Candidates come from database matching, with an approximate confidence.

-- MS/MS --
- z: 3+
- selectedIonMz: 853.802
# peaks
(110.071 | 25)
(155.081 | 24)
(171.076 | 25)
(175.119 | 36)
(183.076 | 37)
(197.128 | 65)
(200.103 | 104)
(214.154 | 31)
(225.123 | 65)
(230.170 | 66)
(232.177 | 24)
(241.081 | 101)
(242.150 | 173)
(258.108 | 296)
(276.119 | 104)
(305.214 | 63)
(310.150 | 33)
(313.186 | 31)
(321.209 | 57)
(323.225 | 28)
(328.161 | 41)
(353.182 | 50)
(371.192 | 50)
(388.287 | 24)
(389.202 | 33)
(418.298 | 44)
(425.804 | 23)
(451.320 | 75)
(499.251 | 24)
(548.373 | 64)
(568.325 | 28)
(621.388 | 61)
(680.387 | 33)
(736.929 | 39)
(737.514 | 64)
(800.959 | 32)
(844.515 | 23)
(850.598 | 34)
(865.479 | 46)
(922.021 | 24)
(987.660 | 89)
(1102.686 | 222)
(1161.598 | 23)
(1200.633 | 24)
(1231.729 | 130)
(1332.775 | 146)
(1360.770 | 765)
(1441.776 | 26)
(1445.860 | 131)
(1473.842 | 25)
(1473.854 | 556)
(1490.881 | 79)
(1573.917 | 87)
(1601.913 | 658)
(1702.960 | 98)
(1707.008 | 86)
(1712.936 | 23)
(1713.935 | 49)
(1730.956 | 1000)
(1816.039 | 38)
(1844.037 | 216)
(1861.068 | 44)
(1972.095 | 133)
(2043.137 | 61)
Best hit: (tmtpro)-K(tmtpro)LHDEEIQELQAQIQE (prob. 99%)
Matched intensity: 80%
Cleavages seen: 14 of 15
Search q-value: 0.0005
Protein: Vimentin (Vim, P20152)
Taxon: Mus musculus
Observed mass: 2558.384 Da
Residues whose order the peaks leave open: Q15-E16
Annotated peaks: y2 (276.119), y3 (389.202), b1 (737.514), b2 (850.598), b2²⁺ (425.804), b3 (987.660), b4 (1102.686), b5 (1231.729), b6 (1360.770), b7 (1473.854), b8 (1601.913), b9 (1730.956), b10 (1844.037), b11 (1972.095), b12 (2043.137), y2-H2O (258.108), y3-H2O (371.192), y4-H2O (499.251), b9-H2O (1712.936), b9-NH3 (1713.935), a6 (1332.775), a7 (1445.860), a8 (1573.917), a9 (1702.960), a10 (1816.039), int QA (200.103), int IQ-CO (214.154), int IQ (242.150), int LQA (313.186), int QAQ (328.161), imm. H (110.071), intact tag (305.214)

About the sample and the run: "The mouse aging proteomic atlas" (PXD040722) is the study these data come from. The sample derives from Mus musculus. The sample: strain: C57BL/6J; genotype: wild type; mixed in run: ages 6, 15, 24 and 30 months. Protease: trypsin. Note that the instrument was Orbitrap Fusion Lumos.